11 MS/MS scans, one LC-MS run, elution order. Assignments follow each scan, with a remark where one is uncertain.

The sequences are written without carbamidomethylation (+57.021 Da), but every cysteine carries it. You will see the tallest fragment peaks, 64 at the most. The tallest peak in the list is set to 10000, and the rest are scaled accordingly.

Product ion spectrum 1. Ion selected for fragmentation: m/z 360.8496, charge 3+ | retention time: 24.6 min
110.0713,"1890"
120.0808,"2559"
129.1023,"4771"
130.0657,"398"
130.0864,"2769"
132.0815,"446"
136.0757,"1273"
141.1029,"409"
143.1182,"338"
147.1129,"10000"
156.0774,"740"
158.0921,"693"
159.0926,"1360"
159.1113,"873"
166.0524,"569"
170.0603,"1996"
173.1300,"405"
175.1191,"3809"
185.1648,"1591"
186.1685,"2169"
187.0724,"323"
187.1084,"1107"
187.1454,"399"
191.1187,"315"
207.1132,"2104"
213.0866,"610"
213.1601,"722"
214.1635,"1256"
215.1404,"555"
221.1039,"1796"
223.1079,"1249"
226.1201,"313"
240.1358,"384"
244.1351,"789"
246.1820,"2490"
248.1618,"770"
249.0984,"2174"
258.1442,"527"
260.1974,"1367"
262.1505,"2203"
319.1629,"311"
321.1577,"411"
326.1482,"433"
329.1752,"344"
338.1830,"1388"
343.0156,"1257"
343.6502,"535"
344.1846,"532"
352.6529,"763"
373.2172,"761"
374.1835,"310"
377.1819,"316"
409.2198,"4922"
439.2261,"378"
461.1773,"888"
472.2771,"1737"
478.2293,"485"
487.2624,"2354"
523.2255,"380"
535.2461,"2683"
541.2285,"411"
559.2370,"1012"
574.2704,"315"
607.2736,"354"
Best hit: KEDEGIAYR (confident)
Monoisotopic mass: 1079.5247 Da
Interpreted peaks: y3 409.22 | y1 175.12 | y2 338.18 | imm(Y) 136.08 | b5 559.24 | y1-NH3 158.09 | b2 258.14 | y2-NH3 321.16 | b5-H2O 541.23 | b2-H2O 240.14

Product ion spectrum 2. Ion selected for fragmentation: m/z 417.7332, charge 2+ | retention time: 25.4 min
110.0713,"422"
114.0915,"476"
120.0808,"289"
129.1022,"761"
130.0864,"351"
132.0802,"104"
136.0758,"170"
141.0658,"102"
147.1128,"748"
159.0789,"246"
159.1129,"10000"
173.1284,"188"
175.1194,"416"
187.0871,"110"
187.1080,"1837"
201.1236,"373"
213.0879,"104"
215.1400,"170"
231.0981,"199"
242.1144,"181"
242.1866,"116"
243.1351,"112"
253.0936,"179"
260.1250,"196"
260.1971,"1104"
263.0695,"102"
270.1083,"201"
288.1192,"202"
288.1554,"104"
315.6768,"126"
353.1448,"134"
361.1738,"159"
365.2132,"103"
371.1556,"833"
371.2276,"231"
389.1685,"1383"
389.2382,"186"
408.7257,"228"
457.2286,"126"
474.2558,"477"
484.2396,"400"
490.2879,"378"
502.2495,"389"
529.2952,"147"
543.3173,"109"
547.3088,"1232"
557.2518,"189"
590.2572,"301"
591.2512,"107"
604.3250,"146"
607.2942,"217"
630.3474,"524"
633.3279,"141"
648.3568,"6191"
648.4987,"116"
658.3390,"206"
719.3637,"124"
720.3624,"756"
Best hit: SVTGTEIK (confident)
Monoisotopic mass: 833.4494 Da
Taxon: Danio rerio
Interpreted peaks: a2 159.11 | y6 648.36 | b2 187.11 | int TGTE 389.17 | y5 547.31 | y2 260.20 | y1-H2O 129.10 | y1 147.11 | y6-H2O 630.35 | y4 490.29 | int VT 201.12 | y1-NH3 130.09 | y3-H2O 371.23 | prec-H2O(2+) 408.73 | int GTE 288.12 | int GTE-H2O 270.11 | int TE 231.10 | int TGT 260.13 | b6-H2O 557.25 | int VT-CO 173.13 | y3 389.24 | int TGT-H2O 242.11 | int EI-CO 215.14 | y5-H2O 529.30 | y6-H2O(2+) 315.68 | y2-H2O 242.19 | int EI 243.14 | int TE-H2O 213.09 | b3 288.16 | y7-H2O(2+) 365.21

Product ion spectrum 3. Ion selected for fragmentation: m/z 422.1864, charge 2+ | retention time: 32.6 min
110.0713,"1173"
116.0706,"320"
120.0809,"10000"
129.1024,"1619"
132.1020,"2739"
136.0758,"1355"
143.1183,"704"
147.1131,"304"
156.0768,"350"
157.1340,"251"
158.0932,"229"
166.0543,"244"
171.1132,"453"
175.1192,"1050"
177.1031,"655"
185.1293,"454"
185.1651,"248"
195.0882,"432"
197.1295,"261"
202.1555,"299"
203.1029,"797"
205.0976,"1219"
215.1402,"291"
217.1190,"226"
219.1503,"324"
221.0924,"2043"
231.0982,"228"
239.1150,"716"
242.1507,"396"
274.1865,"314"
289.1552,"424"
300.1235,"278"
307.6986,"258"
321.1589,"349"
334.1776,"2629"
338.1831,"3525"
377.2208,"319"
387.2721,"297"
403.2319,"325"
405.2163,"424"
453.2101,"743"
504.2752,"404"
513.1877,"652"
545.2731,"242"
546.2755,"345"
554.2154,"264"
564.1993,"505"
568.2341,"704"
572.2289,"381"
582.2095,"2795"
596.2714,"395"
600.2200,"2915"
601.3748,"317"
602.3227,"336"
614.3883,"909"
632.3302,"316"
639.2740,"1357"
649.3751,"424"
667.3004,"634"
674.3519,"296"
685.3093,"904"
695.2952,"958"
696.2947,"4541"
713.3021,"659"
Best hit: FGADDYR (confident)
Monoisotopic mass: 842.3559 Da
Taxon: Danio rerio
Interpreted peaks: imm(F) 120.08 | y6 696.29 | y2 338.18 | y5 639.27 | imm(Y) 136.08 | b2 205.10 | y1 175.12 | y3 453.21 | y4 568.23 | a2 177.10 | y2-NH3 321.16 | y1-NH3 158.09

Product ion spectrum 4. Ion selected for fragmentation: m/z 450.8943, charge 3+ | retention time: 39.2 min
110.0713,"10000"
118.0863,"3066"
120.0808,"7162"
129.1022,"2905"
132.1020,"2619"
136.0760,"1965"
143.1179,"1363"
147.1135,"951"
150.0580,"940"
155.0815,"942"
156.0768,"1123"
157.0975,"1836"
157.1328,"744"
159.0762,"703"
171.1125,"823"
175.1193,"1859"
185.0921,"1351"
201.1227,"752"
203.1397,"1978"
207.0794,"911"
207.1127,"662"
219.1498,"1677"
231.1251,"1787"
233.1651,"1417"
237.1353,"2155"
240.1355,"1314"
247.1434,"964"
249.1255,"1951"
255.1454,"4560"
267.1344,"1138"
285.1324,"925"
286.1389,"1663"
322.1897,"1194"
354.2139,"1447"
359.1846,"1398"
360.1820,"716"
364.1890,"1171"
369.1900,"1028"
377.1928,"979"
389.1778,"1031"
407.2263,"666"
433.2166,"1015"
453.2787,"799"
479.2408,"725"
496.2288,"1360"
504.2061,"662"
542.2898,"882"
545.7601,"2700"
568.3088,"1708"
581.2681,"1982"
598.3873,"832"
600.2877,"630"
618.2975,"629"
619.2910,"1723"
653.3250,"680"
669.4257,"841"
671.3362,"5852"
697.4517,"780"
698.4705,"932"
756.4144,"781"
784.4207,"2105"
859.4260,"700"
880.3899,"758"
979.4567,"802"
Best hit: EKHPGSFDVVHV (fairly confident)
Monoisotopic mass: 1349.6728 Da
Taxon: Danio rerio
Interpreted peaks: imm(H) 110.07 | imm(F) 120.08 | y2 255.15 | y1 118.09 | y2-H2O 237.14 | y5 568.31 | y3 354.21 | b2-H2O 240.14 | b3-H2O 377.19 | b9-H2O 979.46 | y4 453.28 | b8-H2O 880.39 | y8 859.43 | int PGSFD 504.21 | b6-H2O 618.30

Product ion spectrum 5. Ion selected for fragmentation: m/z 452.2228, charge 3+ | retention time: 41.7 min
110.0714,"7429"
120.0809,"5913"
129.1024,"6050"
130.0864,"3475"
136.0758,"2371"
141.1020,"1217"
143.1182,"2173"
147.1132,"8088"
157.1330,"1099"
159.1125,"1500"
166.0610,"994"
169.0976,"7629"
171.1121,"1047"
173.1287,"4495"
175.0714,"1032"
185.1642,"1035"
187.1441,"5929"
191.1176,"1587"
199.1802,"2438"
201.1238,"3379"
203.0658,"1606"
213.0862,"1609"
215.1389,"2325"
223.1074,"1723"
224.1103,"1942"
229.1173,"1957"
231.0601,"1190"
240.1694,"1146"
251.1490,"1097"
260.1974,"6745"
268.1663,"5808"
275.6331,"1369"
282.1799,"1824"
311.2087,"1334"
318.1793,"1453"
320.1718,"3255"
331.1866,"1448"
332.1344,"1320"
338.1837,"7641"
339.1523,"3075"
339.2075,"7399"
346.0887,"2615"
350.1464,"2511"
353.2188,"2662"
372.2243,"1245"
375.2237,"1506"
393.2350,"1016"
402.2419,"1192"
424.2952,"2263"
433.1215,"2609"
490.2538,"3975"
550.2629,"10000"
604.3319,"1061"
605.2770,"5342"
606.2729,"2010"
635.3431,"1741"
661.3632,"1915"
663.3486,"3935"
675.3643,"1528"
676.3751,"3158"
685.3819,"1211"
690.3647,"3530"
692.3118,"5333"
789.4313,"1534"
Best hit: SIHPDLSDDDIK (confident)
Monoisotopic mass: 1353.6412 Da
Taxon: Danio rerio
Interpreted peaks: b5 550.26 | y1 147.11 | b3 338.18 | imm(H) 110.07 | y2 260.20 | y1-H2O 129.10 | y5 605.28 | y6 692.31 | a2 173.13 | y4 490.25 | b6 663.35 | y1-NH3 130.09 | b2 201.12 | b3-H2O 320.17 | int DDD 346.09 | int SDDD 433.12 | int HPD 350.15 | y3 375.22 | b5(2+) 275.63

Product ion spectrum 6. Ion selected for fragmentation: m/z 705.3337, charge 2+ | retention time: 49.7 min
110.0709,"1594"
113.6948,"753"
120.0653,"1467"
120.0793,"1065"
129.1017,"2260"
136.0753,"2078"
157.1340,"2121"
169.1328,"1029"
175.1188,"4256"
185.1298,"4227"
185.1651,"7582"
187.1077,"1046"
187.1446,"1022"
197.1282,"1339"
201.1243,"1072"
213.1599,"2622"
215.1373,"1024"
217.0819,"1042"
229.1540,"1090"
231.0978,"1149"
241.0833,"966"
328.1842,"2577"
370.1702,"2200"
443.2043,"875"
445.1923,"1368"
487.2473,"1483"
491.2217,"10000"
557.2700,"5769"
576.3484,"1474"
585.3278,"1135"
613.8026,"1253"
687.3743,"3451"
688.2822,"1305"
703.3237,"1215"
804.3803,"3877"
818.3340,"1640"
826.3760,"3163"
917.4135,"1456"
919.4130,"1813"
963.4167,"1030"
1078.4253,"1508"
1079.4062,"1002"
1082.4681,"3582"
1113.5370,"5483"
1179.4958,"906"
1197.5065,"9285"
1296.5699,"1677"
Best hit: IVDYDGNRDLET (confident)
Monoisotopic mass: 1408.6470 Da
Taxon: Danio rerio
Interpreted peaks: y10 1197.51 | a2 185.17 | y7 804.38 | y9 1082.47 | b2 213.16 | b3 328.18 | imm(Y) 136.08 | y8 919.41 | y11 1296.57 | y1 120.07 | y2-H2O 231.10 | y10-H2O 1179.50

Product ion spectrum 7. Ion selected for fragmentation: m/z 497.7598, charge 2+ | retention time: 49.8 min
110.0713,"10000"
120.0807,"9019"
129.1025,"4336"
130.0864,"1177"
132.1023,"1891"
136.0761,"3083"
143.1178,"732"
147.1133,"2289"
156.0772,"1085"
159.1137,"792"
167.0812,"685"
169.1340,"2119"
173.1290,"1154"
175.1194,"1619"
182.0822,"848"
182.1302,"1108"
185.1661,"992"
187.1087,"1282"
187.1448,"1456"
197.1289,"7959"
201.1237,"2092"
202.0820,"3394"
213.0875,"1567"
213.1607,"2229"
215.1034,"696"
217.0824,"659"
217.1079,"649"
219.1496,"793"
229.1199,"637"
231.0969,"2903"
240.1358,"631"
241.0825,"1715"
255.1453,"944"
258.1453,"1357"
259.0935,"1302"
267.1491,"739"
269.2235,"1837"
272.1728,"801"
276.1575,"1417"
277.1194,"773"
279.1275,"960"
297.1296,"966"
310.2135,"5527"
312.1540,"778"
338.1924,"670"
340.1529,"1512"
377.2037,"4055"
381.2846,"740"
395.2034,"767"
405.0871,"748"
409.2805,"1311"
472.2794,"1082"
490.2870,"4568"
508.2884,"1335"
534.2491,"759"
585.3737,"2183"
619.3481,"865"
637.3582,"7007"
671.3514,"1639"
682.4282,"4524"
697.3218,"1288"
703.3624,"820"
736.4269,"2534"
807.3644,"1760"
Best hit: EEVFLTEK (confident)
Monoisotopic mass: 993.5019 Da
Interpreted peaks: imm(F) 120.08 | y5 637.36 | y4 490.29 | y1-H2O 129.10 | y3 377.20 | a2 231.10 | y6 736.43 | y1 147.11 | b2-H2O 241.08 | b3-H2O 340.15 | y2 276.16 | y2-H2O 258.15 | b2 259.09 | y1-NH3 130.09 | y4-H2O 472.28 | y5-H2O 619.35

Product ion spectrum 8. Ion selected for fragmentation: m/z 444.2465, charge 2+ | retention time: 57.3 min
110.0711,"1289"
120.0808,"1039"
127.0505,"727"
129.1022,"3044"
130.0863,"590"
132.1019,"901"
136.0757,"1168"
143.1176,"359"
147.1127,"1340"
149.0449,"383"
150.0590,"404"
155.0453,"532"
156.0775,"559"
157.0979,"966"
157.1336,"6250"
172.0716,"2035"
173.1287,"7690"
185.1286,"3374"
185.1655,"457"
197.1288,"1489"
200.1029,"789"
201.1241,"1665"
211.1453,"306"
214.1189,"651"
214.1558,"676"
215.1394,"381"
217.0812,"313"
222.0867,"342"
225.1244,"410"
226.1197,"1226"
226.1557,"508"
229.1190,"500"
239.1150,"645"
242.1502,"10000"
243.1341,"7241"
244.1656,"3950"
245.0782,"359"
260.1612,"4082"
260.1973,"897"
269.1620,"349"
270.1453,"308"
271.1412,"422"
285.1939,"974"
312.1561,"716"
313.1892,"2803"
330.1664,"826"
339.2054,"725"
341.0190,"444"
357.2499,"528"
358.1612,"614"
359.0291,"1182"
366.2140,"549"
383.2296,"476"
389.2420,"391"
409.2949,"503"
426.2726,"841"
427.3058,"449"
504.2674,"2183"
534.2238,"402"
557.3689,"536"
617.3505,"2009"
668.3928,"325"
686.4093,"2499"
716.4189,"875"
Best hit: GNVLDEIK (fairly confident)
Monoisotopic mass: 886.4760 Da
Taxon: Danio rerio
Interpreted peaks: y1-H2O 129.10 | y4 504.27 | b2 172.07 | y5 617.35 | y1 147.11 | y2 260.20 | y6 716.42 | y1-NH3 130.09 | b4-H2O 366.21 | b2-NH3 155.05 | b3 271.14 | y3 389.24

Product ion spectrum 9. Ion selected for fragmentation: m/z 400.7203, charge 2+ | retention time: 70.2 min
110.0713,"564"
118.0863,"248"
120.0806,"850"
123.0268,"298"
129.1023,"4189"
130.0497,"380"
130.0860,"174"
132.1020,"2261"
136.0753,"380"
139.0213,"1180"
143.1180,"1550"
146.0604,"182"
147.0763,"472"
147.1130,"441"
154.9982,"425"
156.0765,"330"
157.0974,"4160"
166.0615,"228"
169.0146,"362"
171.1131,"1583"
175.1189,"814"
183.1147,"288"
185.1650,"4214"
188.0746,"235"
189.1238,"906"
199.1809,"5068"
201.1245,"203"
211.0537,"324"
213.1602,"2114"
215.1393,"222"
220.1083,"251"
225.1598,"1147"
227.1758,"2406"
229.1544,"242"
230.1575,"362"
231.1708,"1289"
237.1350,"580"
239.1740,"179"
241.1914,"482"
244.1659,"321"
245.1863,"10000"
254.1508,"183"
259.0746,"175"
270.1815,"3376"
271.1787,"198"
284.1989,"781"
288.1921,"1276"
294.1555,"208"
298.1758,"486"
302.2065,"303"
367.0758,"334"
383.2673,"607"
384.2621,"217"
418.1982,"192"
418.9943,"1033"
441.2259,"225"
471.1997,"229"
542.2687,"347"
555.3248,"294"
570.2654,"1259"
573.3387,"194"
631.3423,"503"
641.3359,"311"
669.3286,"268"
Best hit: VHGFEVL (leaning)
Interpreted peaks: y1 132.10 | y2-H2O 213.16 | y2 231.17 | b5 570.27 | imm(F) 120.08 | b2 237.14 | imm(H) 110.07 | a5 542.27 | b6 669.33 | b4 441.23 | b3 294.16

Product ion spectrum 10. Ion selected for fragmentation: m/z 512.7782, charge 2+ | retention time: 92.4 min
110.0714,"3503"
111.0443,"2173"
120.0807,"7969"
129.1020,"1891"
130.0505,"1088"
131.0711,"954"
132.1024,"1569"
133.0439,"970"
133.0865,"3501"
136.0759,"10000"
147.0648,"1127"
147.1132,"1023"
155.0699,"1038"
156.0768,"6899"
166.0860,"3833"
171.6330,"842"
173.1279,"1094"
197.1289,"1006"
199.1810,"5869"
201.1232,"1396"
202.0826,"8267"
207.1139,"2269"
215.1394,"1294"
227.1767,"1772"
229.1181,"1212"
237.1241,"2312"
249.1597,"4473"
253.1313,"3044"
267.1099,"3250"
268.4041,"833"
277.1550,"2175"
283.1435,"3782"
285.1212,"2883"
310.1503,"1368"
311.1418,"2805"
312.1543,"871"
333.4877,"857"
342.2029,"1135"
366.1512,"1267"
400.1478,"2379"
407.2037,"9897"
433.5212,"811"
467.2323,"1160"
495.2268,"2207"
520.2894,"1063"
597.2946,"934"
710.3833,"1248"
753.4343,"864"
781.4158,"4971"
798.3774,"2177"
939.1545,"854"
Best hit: LLDYLPGPH (confident)
Monoisotopic mass: 1023.5389 Da
Taxon: Danio rerio
Interpreted peaks: imm(Y) 136.08 | y4 407.20 | y1 156.08 | a2 199.18 | imm(H) 110.07 | y2 253.13 | y7 798.38 | b2 227.18 | y3 310.15 | b3 342.20 | y5 520.29

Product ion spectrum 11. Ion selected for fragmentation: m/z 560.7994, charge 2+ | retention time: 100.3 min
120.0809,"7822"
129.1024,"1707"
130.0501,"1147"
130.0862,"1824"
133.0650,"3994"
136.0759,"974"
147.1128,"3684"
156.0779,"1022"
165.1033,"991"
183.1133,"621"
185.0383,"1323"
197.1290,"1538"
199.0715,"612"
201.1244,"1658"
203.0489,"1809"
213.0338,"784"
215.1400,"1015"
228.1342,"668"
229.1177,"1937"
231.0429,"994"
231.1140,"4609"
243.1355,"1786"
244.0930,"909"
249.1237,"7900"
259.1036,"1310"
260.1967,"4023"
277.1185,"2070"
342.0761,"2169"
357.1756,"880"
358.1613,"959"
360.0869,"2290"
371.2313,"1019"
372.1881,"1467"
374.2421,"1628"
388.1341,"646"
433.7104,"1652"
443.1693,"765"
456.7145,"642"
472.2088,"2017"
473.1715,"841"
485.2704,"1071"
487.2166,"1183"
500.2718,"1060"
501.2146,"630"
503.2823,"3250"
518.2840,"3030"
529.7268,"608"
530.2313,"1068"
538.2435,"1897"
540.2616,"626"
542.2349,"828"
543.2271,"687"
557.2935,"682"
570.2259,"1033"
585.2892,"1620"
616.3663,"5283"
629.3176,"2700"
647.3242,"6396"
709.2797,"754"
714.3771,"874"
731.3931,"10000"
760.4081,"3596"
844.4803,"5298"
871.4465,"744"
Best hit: EFLDIENIK (confident)
Monoisotopic mass: 1119.5812 Da
Taxon: Danio rerio
Interpreted peaks: y6 731.39 | a2 249.12 | imm(F) 120.08 | y7 844.48 | y5 616.37 | y2 260.20 | y1 147.11 | y4 503.28 | b2 277.12 | int LD 229.12 | y1-NH3 130.09 | int IE 243.14 | y1-H2O 129.10 | int LD-CO 201.12 | y3 374.24 | b3-H2O 372.19 | b4-H2O 487.22 | y4-H2O 485.27 | int IE-CO 215.14 | int DIE 358.16 | int EN 244.09 | int IEN 357.18 | int NI 228.13

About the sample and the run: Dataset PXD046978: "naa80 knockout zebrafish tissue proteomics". Taxonomy: Danio rerio. Zebrafish carrying CRISPR knockout alleles of naa80, the actin N-terminal acetyltransferase, were used to test whether Naa80 acetylates actins in vivo. Skeletal muscle, heart and gut from wild-type, heterozygous and homozygous (two allele) adult fish were analysed by shotgun proteomics to read actin N-terminal acetylation status. Tissue lysis in NP-40 buffer, reduction/alkylation, protein aggregation capture on magnetic beads, trypsin/LysC digestion, C18 desalting; nanoLC 50 cm C18, 195 min gradient, Orbitrap Exploris 480 DDA Top15 HCD. Conditions of this sample: material: gut; genotype: wild type. Proteins were subjected to digestion with trypsin. Fragment spectra were generated by HCD and measured on Orbitrap Exploris 480.